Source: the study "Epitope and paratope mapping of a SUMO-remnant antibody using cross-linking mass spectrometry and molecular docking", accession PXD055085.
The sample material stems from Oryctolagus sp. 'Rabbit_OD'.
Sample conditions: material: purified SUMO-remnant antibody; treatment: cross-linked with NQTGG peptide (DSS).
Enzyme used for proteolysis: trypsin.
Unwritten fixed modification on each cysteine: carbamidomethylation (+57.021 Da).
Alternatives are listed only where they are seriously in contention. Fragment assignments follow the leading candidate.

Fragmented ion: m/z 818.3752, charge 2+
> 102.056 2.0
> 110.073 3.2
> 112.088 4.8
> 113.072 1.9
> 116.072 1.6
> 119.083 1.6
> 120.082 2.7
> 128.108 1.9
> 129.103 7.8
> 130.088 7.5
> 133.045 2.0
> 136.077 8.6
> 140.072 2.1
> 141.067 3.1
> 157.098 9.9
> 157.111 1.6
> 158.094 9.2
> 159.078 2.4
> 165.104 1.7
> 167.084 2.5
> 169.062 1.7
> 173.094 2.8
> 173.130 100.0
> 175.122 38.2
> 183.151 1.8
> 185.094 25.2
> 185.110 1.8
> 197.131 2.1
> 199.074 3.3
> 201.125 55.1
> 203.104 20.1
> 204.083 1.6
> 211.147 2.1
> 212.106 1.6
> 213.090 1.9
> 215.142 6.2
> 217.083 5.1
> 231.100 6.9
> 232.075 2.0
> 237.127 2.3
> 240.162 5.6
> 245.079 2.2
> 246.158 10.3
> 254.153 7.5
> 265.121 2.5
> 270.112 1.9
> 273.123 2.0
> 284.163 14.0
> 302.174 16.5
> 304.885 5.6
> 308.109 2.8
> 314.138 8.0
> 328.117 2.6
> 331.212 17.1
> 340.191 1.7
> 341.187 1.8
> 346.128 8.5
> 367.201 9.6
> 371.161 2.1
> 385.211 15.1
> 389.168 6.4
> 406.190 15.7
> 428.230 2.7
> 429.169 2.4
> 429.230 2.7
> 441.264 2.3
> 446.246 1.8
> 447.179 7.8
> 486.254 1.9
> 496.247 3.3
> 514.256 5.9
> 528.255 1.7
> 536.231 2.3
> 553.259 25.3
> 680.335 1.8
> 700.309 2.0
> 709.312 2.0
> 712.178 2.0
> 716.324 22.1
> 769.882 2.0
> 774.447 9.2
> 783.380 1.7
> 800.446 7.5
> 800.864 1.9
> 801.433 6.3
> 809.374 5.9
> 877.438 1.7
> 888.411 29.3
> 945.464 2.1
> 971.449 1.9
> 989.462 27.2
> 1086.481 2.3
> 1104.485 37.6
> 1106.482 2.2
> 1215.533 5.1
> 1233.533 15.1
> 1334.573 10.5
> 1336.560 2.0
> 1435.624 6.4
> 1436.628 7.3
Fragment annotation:
| m/z | ion |
|---|---|
| 102.06 | immonium E |
| 112.09 | immonium R-NH3 |
| 120.08 | immonium F |
| 133.05 | immonium C(cam) |
| 136.08 | immonium Y |
| 157.11 | y1-H2O |
| 158.09 | y1-NH3 |
| 173.09 | int. TA |
| 173.13 | a2 |
| 175.12 | y1 |
| 185.09 | int. TT-H2O |
| 197.13 | int. LT-H2O |
| 199.07 | int. DT-H2O |
| 201.13 | b2 |
| 203.10 | int. TT |
| 204.08 | int. CA-CO |
| 213.09 | int. TE-H2O |
| 215.14 | int. LT |
| 217.08 | int. DT |
| 231.10 | int. TE |
| 232.08 | int. CA |
| 237.13 | int. TY-CO |
| 245.08 | int. ED |
| 246.16 | y2 |
| 265.12 | int. TY |
| 284.16 | b3-H2O |
| 302.17 | b3 |
| 308.11 | int. FC |
| 328.12 | int. TED-H2O |
| 346.13 | int. TED |
| 385.21 | b4-H2O |
| 389.17 | int. DTAT |
| 406.19 | y3 |
| 447.18 | int. TTED |
| 514.26 | b5-H2O |
| 536.23 | y4-NH3 |
| 553.26 | y4 |
| 709.31 | y12-H2O²⁺ |
| 716.32 | y5 |
| 809.37 | parent-H2O²⁺ |
| 888.41 | y7 |
| 971.45 | y8-H2O |
| 989.46 | y8 |
| 1086.48 | y9-H2O |
| 1104.49 | y9 |
| 1233.53 | y10 |
| 1334.57 | y11 |
| 1435.62 | y12 |
| 1436.63 | y12 13C |
Match: SLTTEDTATYFCAR (confidence 0.99)
Modified residues: only the fixed ones | Molecular formula: C69H106N18O26S | Theoretical neutral mass: 1634.7246 Da | Mass error: +6.8 ppm | Cleavages seen: 11 of 13 | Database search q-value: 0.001 | Precursor neutral mass: 1634.736 Da | Cleavage: one end was not made by the enzyme